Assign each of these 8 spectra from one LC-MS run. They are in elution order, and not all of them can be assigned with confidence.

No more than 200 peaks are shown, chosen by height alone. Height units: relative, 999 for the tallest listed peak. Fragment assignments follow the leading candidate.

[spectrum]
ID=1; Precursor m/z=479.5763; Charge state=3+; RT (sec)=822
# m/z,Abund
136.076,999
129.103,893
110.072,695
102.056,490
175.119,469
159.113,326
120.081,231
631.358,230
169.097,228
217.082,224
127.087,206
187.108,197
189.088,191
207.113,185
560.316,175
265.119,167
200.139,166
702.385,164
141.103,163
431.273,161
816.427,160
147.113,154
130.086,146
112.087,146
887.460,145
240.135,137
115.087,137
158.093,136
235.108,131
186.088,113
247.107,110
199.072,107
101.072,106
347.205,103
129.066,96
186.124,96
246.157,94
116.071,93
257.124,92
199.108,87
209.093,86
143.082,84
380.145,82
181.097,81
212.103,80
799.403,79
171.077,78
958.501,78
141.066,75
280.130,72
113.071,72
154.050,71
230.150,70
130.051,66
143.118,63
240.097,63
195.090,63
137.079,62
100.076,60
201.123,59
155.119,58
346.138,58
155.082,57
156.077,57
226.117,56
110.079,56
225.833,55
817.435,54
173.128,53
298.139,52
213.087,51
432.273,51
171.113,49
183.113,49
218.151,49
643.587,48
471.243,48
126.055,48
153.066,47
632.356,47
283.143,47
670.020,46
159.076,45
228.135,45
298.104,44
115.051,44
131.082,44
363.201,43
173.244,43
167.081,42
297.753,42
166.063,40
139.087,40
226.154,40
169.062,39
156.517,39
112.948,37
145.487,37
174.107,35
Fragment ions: 175.119 y1; 246.157 y2; 431.273 y3; 560.316 y4; 631.358 y5; 702.385 y6; 816.427 y7; 887.460 y8; 958.501 y9; 187.108 b2; 158.093 y1-17; 799.403 y7-17; 471.243 y9-17(2+); 169.097 b2-18; 298.139 b3-18; 159.113 a2; 257.124 internal AAN; 380.145 internal SEY; 102.056 E immonium; 112.087 R-17 immonium; 136.076 Y immonium; 137.079 Y immonium M+1; 432.273 y3 M+1; 632.356 y5 M+1; 817.435 y7 M+1
Match: VSEYAANAAEK(+57.02)AR [75%]
Precursor neutral mass: 1435.707 Da

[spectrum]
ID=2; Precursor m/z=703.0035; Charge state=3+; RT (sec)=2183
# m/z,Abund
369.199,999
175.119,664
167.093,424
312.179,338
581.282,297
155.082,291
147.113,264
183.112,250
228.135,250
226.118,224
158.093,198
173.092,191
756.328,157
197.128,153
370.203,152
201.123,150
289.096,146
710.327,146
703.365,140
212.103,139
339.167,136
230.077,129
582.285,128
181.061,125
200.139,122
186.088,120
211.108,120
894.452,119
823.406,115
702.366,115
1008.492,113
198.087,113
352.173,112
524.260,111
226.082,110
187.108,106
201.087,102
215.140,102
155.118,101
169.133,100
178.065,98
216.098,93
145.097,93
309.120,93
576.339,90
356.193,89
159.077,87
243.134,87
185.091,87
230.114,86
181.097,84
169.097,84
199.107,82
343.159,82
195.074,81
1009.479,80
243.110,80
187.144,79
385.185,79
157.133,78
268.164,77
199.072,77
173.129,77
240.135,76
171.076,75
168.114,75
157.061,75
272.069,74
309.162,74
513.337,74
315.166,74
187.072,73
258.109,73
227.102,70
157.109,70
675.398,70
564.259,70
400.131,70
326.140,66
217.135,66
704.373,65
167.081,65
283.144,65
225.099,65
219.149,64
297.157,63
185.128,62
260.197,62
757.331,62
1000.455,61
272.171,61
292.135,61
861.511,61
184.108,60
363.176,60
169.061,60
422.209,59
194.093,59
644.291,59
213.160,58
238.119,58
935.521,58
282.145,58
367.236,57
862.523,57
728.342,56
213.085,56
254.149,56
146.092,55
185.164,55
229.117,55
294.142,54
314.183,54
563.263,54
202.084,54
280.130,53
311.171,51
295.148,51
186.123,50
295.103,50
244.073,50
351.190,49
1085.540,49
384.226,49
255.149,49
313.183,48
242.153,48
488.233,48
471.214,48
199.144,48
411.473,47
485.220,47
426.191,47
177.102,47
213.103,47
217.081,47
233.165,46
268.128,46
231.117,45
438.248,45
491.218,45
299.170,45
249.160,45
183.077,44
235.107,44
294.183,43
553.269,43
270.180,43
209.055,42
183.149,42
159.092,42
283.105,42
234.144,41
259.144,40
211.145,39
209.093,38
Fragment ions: 175.119 y1; 369.199 y2; 581.282 y4; 710.327 y5; 823.406 y6; 894.452 y7; 1008.492 y8; 228.135 b2; 356.193 b3; 644.291 b5; 157.109 y1-18; 158.093 y1-17; 351.190 y2-18; 352.173 y2-17; 563.263 y4-18; 564.259 y4-17; 211.108 b2-17; 339.167 b3-17; 200.139 a2; 299.170 internal INA; 370.203 y2 M+1; 582.285 y4 M+1
Match: LNQC(+57.02)QLDNINALEPDH(+57.02)R [70%]
Precursor neutral mass: 2105.989 Da

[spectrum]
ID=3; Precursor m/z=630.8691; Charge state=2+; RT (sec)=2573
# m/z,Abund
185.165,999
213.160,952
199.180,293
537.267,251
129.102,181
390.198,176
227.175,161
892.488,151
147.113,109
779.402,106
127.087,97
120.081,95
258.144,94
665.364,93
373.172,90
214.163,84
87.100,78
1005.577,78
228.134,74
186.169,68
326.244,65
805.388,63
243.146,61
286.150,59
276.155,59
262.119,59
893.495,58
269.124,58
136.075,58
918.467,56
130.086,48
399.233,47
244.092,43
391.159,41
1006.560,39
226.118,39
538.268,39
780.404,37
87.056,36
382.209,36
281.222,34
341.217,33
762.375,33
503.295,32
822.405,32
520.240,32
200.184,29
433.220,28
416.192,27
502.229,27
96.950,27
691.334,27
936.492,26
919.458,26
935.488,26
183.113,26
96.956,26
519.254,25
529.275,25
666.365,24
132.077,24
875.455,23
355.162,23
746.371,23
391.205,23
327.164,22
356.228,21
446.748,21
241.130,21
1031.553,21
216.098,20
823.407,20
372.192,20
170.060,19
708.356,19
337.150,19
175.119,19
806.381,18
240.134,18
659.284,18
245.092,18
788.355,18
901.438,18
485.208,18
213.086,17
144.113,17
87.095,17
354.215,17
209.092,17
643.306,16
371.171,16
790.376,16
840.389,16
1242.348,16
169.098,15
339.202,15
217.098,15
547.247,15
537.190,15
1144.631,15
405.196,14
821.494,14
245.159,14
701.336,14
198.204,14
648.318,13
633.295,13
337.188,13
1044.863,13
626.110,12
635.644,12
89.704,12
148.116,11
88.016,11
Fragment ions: nothing assigned
Match: none found
Precursor neutral mass: 1259.724 Da

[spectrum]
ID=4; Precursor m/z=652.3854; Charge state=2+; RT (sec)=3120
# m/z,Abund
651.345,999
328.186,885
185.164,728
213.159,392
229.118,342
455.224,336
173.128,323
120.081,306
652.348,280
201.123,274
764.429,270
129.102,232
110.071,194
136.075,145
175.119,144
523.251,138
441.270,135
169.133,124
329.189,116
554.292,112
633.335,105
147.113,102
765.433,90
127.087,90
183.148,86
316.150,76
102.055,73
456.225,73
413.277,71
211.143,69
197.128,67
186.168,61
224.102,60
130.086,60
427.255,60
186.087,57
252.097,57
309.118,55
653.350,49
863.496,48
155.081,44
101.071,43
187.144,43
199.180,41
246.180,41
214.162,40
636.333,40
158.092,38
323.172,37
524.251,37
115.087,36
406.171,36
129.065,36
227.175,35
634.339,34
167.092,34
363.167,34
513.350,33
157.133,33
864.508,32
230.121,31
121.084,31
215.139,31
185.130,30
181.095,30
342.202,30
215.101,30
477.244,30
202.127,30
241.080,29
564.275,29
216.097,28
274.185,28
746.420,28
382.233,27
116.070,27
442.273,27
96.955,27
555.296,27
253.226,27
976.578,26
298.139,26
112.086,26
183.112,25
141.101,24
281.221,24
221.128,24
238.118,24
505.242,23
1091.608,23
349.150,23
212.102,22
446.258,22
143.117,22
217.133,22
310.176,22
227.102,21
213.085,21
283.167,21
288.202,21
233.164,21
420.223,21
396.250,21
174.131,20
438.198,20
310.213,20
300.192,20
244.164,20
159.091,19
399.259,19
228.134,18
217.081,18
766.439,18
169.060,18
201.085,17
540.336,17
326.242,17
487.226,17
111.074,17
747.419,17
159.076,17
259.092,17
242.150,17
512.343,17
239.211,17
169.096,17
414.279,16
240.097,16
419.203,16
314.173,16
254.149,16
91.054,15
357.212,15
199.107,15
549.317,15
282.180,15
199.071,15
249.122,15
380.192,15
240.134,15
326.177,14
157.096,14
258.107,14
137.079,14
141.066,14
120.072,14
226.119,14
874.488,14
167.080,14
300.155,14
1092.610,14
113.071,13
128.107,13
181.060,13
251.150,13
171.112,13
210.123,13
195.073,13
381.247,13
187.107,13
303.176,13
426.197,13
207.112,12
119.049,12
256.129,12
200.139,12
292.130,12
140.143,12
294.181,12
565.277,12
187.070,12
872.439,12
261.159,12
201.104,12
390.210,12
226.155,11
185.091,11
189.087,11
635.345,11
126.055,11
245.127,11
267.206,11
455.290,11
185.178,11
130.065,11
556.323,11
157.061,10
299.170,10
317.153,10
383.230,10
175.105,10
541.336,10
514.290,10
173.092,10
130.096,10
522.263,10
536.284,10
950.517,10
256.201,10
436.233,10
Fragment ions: 147.113 y1; 455.224 y5; 554.292 y6; 326.177 y7(2+); 764.429 y8; 863.496 y9; 976.578 y10; 1091.608 y11; 213.159 b2; 328.186 b3; 441.270 b4; 540.336 b5; 129.102 y1-18; 130.086 y1-17; 187.107 y2-17; 438.198 y5-17; 310.176 b3-18; 185.164 a2; 300.192 a3; 413.277 a4; 512.343 a5; 212.102 internal GPG; 252.097 internal N(-17.03)GP; 309.118 internal N(-17.03)GPG; 310.213 internal VIP; 326.242 internal LVI; 427.255 internal VDLV; 505.242 internal PVN(-17.03)GPG; 186.168 a2 M+1; 214.162 b2 M+1; 329.189 b3 M+1; 414.279 a4 M+1; 442.273 b4 M+1; 456.225 y5 M+1; 541.336 b5 M+1; 555.296 y6 M+1; 765.433 y8 M+1; 766.439 y8 M+2; 1092.610 y11 M+1
Match: LVDLVIPVN(-17.03)GPGK [60%]
Precursor neutral mass: 1302.756 Da

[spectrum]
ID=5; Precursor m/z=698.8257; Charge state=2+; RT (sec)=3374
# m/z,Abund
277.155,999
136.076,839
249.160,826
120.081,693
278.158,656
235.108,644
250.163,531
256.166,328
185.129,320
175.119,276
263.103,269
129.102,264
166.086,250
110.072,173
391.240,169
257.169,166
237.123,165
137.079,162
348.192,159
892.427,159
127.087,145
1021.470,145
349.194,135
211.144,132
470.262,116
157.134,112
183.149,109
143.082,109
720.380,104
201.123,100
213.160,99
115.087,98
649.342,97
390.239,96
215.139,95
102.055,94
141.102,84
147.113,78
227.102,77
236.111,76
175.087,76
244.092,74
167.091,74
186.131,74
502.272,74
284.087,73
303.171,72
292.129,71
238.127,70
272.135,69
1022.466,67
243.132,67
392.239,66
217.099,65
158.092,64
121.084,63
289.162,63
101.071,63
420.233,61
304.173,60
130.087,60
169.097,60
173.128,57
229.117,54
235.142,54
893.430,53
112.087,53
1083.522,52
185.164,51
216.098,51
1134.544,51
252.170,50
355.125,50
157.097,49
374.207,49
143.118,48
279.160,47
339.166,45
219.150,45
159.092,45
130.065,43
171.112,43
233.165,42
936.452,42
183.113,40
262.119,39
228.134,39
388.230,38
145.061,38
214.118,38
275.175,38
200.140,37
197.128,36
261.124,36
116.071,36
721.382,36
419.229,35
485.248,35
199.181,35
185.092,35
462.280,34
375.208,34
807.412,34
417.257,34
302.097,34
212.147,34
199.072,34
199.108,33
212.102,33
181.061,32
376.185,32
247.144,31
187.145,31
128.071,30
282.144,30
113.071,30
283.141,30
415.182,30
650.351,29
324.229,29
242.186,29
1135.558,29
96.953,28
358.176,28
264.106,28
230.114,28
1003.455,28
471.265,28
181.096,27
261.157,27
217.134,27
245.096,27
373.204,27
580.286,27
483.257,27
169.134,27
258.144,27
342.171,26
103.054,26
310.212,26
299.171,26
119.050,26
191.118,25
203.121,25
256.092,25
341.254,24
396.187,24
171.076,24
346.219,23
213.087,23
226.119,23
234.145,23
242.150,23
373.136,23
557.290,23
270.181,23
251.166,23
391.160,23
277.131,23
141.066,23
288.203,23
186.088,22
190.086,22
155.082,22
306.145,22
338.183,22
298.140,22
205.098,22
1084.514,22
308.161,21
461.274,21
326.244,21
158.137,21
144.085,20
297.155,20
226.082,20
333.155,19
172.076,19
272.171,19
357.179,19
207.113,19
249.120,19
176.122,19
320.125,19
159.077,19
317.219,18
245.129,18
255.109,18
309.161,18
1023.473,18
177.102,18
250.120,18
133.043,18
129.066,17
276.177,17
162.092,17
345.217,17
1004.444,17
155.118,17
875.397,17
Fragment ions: 175.119 y1; 289.162 y2; 388.230 y3; 502.272 y4; 649.342 y5; 720.380 y6; 892.427 y7; 1021.470 y8; 1134.544 y9; 263.103 b2; 376.185 b3; 158.092 y1-17; 272.135 y2-17; 485.248 y4-17; 875.397 y7-17; 1003.455 y8-18; 1004.444 y8-17; 358.176 b3-18; 235.108 a2; 348.192 a3; 333.155 internal AFN; 355.125 internal ED(+57.02)A-18; 373.136 internal ED(+57.02)A; 391.160 internal D(+57.02)AF; 415.182 internal LED(+57.02); 102.055 E immonium; 112.087 R-17 immonium; 120.081 F immonium; 121.084 F immonium M+1; 176.122 y1 M+1; 236.111 a2 M+1; 264.106 b2 M+1; 650.351 y5 M+1; 721.382 y6 M+1; 893.430 y7 M+1; 1022.466 y8 M+1; 1023.473 y8 M+2
Match: DFLED(+57.02)AFNVNR [75%]
Precursor neutral mass: 1395.637 Da

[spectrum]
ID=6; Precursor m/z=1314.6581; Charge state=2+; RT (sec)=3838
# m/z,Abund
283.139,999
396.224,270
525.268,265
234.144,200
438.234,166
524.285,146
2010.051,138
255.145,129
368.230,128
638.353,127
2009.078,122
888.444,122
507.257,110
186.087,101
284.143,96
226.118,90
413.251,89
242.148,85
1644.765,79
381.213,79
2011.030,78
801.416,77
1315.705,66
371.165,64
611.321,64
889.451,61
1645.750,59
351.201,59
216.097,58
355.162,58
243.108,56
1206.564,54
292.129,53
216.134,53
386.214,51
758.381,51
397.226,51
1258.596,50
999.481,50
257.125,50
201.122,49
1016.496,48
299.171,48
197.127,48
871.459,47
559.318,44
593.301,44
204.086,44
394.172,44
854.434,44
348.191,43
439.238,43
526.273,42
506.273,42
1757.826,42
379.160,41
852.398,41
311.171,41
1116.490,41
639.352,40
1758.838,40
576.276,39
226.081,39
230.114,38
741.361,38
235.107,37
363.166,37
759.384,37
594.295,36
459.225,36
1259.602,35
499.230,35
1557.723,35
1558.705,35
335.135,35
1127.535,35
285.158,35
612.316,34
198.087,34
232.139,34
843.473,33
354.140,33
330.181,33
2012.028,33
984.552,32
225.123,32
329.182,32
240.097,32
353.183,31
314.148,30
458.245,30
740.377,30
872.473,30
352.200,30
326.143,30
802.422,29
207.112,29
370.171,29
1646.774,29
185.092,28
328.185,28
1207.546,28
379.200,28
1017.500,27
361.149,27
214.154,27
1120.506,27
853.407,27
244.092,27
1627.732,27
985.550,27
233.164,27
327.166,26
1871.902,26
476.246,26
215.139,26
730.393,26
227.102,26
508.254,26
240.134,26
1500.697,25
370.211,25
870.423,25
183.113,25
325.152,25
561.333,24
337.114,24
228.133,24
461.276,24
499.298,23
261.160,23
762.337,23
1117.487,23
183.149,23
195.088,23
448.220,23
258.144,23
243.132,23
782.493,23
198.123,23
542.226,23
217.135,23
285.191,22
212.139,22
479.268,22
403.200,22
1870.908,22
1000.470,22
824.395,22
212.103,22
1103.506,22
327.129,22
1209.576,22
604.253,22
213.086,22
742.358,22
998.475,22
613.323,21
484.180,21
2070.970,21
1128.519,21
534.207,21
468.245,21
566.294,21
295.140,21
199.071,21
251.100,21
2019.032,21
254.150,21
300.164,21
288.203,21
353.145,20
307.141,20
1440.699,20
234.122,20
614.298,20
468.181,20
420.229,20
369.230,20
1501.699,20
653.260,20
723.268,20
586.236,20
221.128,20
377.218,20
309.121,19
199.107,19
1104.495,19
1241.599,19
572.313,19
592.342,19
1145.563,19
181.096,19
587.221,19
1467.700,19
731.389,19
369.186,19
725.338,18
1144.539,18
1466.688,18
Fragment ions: 234.144 y2; 381.213 y3; 438.234 y4; 525.268 y5; 638.353 y6; 801.416 y7; 888.444 y8; 1016.496 y9; 1144.539 y10; 1258.596 y11; 1500.697 y13; 1557.723 y14; 1644.765 y15; 1757.826 y16; 1870.908 y17; 283.139 b3; 396.224 b4; 524.285 b5; 611.321 b6; 758.381 b7; 871.459 b8; 984.552 b9; 216.134 y2-18; 420.229 y4-18; 870.423 y8-18; 998.475 y9-18; 999.481 y9-17; 1127.535 y10-17; 1241.599 y11-17; 1627.732 y15-17; 379.200 b4-17; 506.273 b5-18; 507.257 b5-17; 593.301 b6-18; 594.295 b6-17; 740.377 b7-18; 741.361 b7-17; 854.434 b8-17; 1467.700 b14-17; 255.145 a3; 368.230 a4; 843.473 a8; 183.113 internal LS-18; 186.087 internal GQ; 198.087 internal QS-18; 201.122 internal LS; 207.112 internal SF-28; 214.154 internal QL-28; 216.097 internal QS; 233.164 internal FL-28; 235.107 internal SF; 240.134 internal LSG-18; 242.148 internal QL; 243.108 internal NQ; 251.100 internal SY; 257.125 internal QQ; 258.144 internal LSG; 261.160 internal FL; 292.129 internal SGF; 299.171 internal GQL; 311.171 internal LQS-18; 329.182 internal LQS; 330.181 internal SFL-18; 348.191 internal SFL; 361.149 internal QSY-18; 363.166 internal QSF; 370.211 internal QLQ; 371.165 internal QNQ; 379.160 internal QSY; 461.276 internal SFLL; 476.246 internal LQSF; 284.143 b3 M+1; 369.230 a4 M+1; 397.226 b4 M+1; 439.238 y4 M+1; 526.273 y5 M+1; 639.352 y6 M+1; 742.358 b7-17 M+1; 759.384 b7 M+1; 802.422 y7 M+1; 889.451 y8 M+1; 985.550 b9 M+1; 1017.500 y9 M+1; 1259.602 y11 M+1; 1501.699 y13 M+1; 1758.838 y16 M+1; 1871.902 y17 M+1
Match: PGQLQSFLLSGNQNQQSYLSGFSK [98%]
Modified residues: none
Cleavages seen: 19 of 23
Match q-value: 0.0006
Precursor neutral mass: 2627.302 Da

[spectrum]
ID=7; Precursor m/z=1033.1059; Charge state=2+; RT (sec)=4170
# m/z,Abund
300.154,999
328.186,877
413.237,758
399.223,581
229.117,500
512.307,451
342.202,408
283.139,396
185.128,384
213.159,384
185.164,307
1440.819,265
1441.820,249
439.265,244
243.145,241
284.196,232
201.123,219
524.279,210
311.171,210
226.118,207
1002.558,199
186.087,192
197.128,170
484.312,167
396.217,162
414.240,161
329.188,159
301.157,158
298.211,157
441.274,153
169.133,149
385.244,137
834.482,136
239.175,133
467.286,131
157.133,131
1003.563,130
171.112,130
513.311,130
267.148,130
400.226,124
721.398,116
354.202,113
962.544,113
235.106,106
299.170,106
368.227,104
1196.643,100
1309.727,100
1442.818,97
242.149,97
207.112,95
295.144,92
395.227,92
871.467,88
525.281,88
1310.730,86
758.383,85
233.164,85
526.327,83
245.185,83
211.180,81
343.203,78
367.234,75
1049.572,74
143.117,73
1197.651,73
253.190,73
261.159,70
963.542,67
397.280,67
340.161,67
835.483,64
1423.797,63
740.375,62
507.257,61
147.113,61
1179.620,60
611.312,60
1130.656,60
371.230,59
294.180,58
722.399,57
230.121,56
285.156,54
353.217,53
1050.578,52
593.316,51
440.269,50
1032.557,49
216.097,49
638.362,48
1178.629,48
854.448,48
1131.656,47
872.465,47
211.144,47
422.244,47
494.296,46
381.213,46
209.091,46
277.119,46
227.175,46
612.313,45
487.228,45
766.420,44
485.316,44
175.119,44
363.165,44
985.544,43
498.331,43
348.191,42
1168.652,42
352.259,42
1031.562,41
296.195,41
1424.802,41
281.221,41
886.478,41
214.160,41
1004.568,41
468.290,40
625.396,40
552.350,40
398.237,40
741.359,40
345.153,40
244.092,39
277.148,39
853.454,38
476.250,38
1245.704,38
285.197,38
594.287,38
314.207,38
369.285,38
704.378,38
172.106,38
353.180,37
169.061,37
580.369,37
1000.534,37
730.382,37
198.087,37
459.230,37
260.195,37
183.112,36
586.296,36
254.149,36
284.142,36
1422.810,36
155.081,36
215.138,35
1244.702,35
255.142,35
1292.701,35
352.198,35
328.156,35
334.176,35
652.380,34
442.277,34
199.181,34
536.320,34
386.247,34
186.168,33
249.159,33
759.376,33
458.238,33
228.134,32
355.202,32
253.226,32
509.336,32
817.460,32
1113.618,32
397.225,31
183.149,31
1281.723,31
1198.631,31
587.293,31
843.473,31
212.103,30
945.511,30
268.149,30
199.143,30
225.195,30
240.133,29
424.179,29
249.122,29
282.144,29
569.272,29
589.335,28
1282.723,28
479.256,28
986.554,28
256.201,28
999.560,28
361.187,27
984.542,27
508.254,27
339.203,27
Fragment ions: 245.185 y2; 1002.558 y9; 1130.656 y10; 1244.702 y11; 1440.819 y13; 213.159 b2; 328.186 b3; 441.274 b4; 512.307 b5; 625.396 b6; 227.175 y2-18; 589.335 y5-18; 984.542 y9-18; 1113.618 y10-17; 1422.810 y13-18; 1423.797 y13-17; 494.296 b5-18; 185.164 a2; 484.312 a5; 283.139 internal PGQ; 298.211 internal LAI; 299.170 internal GQL; 300.154 internal DLA; 311.171 internal PVN; 342.202 internal LDL; 345.153 internal QSF-18; 348.191 internal SFL; 363.165 internal QSF; 413.237 internal LDLA; 439.265 internal PVNK; 476.250 internal LQSF; 524.279 internal PGQLQ; 536.320 internal PVNKP; 611.312 internal PGQLQS; 186.168 a2 M+1; 214.160 b2 M+1; 284.142 internal PGQ M+1; 301.157 internal DLA M+1; 329.188 b3 M+1; 343.203 internal LDL M+1; 414.240 internal LDLA M+1; 440.269 internal PVNK M+1; 442.277 b4 M+1; 485.316 a5 M+1; 513.311 b5 M+1; 525.281 internal PGQLQ M+1; 612.313 internal PGQLQS M+1; 1003.563 y9 M+1; 1004.568 y9 M+2; 1131.656 y10 M+1; 1245.704 y11 M+1; 1424.802 y13-17 M+1; 1441.820 y13 M+1; 1442.818 y13 M+2
Match: VLDLAIPVNKPGQLQSFLL [80%]
Precursor neutral mass: 2064.197 Da

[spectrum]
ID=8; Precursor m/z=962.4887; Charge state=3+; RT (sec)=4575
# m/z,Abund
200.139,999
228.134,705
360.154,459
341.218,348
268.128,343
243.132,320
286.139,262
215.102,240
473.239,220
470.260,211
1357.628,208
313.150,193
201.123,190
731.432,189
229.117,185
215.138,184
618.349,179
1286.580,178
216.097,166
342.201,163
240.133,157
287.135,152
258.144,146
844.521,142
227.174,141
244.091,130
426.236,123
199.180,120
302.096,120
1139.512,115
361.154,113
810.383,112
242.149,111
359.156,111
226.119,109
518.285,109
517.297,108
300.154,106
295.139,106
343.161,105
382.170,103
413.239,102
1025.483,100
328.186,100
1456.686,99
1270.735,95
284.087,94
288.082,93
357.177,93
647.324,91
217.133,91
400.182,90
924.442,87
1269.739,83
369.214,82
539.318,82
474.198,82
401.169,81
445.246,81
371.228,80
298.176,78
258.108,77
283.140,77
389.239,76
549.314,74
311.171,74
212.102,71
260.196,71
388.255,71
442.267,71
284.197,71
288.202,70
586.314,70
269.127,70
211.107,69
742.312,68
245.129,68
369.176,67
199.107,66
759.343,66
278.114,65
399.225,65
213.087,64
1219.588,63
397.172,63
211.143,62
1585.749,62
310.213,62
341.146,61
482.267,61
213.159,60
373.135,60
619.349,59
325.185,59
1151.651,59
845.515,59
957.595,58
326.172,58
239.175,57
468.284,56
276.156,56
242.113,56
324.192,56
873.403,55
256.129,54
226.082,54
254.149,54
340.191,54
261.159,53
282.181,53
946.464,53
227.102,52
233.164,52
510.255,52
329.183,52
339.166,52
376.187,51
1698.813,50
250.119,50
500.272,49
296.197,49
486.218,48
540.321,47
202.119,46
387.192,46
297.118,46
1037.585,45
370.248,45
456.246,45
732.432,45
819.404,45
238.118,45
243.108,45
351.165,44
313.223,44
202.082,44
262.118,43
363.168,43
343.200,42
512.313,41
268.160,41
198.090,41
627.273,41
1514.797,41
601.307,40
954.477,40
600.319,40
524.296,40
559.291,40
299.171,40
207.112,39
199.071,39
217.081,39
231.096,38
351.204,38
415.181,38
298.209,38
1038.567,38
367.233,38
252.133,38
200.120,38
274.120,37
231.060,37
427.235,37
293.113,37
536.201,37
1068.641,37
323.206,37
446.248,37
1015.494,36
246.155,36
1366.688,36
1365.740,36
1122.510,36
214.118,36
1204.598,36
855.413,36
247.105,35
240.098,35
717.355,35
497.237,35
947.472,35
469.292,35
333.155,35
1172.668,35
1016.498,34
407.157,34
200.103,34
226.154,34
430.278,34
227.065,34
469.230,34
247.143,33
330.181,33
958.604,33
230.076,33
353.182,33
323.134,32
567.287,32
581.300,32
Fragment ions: 260.196 y2; 388.255 y3; 517.297 y4; 618.349 y5; 731.432 y6; 844.521 y7; 957.595 y8; 1269.739 y11; 216.097 b2; 287.135 b3; 873.403 b8; 371.228 y3-17; 500.272 y4-17; 198.090 b2-18; 269.127 b3-18; 742.312 b7-18; 619.349 y5 M+1; 732.432 y6 M+1; 958.604 y8 M+1; 1270.735 y11 M+1
Match: (+43.01)-ATANPFDLLGDDVEDPSQLILTEQLK [40%]
Precursor neutral mass: 2884.444 Da

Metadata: The protease here was trypsin. Peptide fragmentation: HCD.